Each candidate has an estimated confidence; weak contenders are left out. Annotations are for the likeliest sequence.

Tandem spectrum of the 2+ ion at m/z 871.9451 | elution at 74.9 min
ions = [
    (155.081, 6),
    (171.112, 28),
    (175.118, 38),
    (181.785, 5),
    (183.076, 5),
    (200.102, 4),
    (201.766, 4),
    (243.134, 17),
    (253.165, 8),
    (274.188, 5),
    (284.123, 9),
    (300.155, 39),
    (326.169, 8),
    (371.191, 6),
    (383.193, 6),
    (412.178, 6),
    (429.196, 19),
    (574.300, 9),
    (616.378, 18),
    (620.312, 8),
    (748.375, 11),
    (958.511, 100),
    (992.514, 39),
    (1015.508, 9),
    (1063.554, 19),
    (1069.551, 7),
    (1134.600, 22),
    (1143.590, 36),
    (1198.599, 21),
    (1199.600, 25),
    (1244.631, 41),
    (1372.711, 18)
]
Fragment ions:
- y1, 175.118
- y2, 274.188
- y5, 620.312
- y6, 748.375
- y8, 958.511
- y10, 1143.590
- y11, 1244.631
- b2, 171.112
- b3, 300.155
- b4, 371.191
- y9-17, 1069.551
- internal AQ, 200.102
- internal IE, 243.134
Likeliest peptide: GIEAQTGQPLQMSQVR - 0.99
PTMs: none
Chemical formula: C72H123N23O25S
Intensity explained: 57%
Cleavages seen: 10 of 15
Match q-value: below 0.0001
From protein: PpiC domain-containing protein (SPO2145, Q5LRI3)
Protein positions: 62-77
Species: Ruegeria pomeroyi
Neutral mass: 1741.876 Da
Order taken from the database: G1-I2, G7-Q8, P9-L10, M12-Q14

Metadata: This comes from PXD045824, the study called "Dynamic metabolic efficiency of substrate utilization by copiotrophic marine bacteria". Organisms in this study: Alteromonas macleodii and Ruegeria pomeroyi DSS-3. The peptides come from proteins digested with trypsin. Mass spectrometer used: Orbitrap Fusion.